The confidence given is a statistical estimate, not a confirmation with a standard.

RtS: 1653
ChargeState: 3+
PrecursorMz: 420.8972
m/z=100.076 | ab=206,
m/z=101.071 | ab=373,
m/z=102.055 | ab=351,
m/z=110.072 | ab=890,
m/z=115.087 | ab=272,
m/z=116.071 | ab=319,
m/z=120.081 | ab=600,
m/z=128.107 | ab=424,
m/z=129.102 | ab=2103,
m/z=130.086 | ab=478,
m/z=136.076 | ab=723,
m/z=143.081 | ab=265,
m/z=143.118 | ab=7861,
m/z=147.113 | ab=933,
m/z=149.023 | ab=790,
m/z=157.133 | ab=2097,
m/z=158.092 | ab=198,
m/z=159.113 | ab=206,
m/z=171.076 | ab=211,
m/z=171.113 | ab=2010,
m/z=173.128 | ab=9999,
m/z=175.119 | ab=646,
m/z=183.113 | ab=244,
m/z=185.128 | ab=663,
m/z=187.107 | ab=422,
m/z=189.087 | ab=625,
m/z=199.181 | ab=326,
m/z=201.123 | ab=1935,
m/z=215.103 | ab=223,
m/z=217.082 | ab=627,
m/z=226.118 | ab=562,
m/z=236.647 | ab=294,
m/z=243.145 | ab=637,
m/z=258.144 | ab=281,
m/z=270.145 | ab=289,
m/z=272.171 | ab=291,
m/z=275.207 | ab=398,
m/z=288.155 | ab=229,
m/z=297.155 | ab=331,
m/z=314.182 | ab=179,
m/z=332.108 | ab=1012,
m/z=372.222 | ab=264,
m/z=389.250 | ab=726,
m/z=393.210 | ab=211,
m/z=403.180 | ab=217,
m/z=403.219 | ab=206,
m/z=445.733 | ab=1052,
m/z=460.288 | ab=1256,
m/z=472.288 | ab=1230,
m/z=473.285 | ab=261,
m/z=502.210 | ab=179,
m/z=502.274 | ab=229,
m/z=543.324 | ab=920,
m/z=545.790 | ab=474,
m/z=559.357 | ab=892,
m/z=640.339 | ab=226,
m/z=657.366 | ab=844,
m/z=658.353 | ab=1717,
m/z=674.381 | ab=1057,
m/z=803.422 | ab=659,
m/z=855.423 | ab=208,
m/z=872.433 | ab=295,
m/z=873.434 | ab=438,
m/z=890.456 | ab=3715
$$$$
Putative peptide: AVSISEDVANKK
Estimated confidence: secure, 99%
Close rivals: nothing close
Modifications: none; Elemental formula: C53H93N15O20; Calculated mass: 1259.6721 Da; Bond coverage: 10 of 11; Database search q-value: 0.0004; Protein: U3 small nucleolar ribonucleoprotein protein MPP10 (Dmel\CG13097, Q9VLK1); Residues: 50-61; Species: Drosophila melanogaster; Precursor neutral mass: 1259.670 Da; Cleavage: one end was not made by the enzyme; Order not shown by the fragments: A1-V2
Identified fragments:
  147.113 y1
  275.207 y2
  389.250 y3
  460.288 y4
  559.357 y5
  674.381 y6
  803.422 y7
  890.456 y8
  445.733 y8++
  502.274 y9++
  545.790 y10++
  171.113 b2
  258.144 b3
  872.433 b9
  129.102 y1-H2O
  130.086 y1-NH3
  372.222 y3-NH3
  393.210 y7-H2O++
  873.434 y8-NH3
  143.118 a2
  159.113 internal VS-CO
  173.128 internal SI-CO
  183.113 internal SI-H2O
  187.107 internal VS
  189.087 internal SE-CO
  201.123 internal SI
  215.103 internal DV
  217.082 internal SE
  243.145 internal NK
  270.145 internal SIS-H2O
  288.155 internal SIS
  314.182 internal ANK
  332.108 internal SED
  102.055 Imm-E

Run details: The sample under study is from Drosophila melanogaster. Enzyme used for proteolysis: trypsin. Spectra from Q Exactive, fragmentation method HCD.